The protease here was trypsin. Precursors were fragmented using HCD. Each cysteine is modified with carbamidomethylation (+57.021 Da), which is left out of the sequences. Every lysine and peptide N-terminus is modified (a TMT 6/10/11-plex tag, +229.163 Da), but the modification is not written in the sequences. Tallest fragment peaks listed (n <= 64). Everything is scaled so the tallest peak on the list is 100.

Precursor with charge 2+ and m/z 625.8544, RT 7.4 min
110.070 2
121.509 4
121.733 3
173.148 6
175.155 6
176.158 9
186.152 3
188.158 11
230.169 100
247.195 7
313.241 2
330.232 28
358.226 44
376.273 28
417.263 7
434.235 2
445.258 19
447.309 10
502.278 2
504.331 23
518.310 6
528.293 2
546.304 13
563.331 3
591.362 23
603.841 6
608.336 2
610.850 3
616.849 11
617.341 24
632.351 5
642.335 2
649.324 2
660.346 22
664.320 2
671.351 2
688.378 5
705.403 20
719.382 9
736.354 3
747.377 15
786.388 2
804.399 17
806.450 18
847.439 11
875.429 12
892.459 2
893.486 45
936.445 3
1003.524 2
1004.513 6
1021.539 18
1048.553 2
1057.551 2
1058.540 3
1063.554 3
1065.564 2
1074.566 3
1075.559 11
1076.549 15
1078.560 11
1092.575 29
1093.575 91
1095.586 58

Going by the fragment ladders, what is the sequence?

Charge 2+ and m/z 625.8544 put the neutral mass of the precursor at 1249.694 Da.

y ladder, read from the C-terminal end, beginning with water plus a proton (19.018):
y1 376.273: +357.255 = K(+229.16)
y2 447.309: +71.036 = A
y3 504.331: +57.022 = G
y4 591.362: +87.031 = S
y5 705.403: +114.041 = N
y6 806.450: +101.047 = T
y7 893.486: +87.036 = S
From: last y ion; to: whole peptide (MH+); difference: 357.22 = Q with the terminal +229.16

b series from the N-terminal end, starting value H+ (1.007):
b1 358.226: +357.219 = Q with the terminal +229.16
b2 445.258: +87.032 = S
b3 546.304: +101.046 = T
b4 660.346: +114.042 = N
b5 747.377: +87.031 = S
b6 804.399: +57.022 = G
b7 875.429: +71.030 = A
Last b -> MH+ - H2O (whole peptide): 357.26 = K(+229.16)

Spectrum assigned to QSTNSGAK (calc. 1249.703 Da).

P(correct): 99%
Annotation: cleaved tag (230.169); a1 (330.232); b1 (358.226); y1 (376.273); a2 (417.263); b2 (445.258); y2 (447.309); y3 (504.331); a3 (518.310); b3-H2O (528.293); b3 (546.304); y4 (591.362); p-H2O++ (616.849); p-NH3++ (617.341); a4 (632.351); b4-H2O (642.335); b4 (660.346); y5-NH3 (688.378); y5 (705.403); a5 (719.382); b5 (747.377); b6-H2O (786.388); b6 (804.399); y6 (806.450); a7 (847.439); b7 (875.429); y7 (893.486)